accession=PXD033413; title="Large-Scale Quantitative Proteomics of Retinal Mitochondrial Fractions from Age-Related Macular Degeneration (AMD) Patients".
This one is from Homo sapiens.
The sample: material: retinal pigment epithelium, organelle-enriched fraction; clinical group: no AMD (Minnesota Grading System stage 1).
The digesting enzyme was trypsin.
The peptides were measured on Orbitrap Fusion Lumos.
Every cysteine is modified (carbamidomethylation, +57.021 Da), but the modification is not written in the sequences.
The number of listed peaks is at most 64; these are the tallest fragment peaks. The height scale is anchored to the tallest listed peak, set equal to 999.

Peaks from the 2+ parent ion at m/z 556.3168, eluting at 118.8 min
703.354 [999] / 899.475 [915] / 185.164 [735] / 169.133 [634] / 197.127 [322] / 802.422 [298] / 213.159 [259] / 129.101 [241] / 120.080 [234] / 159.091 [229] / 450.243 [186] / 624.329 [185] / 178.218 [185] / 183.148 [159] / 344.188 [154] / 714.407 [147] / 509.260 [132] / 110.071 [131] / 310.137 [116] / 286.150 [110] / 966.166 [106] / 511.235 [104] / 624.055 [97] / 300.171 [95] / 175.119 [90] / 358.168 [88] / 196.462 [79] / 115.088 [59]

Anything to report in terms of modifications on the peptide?
No, nothing to report.

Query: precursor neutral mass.
Take the m/z, subtract 1.00728, multiply what remains by 2, and you get 1110.619 Da.

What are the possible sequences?
  VLPVFYFAR (99%)

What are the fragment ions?
imm. F 120.080; PV-28 internal 169.133; y1 175.119; a2 185.164; PV internal 197.127; b2 213.159; y7^2+ 450.243; y5 703.354; y6 802.422; y7 899.475

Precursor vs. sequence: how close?
Calculated m/z: 556.3186; error: -3.2 ppm.

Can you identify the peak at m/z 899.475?
m/z 899.475 is y7: the last 7 residues (PVFYFAR), charge 1+.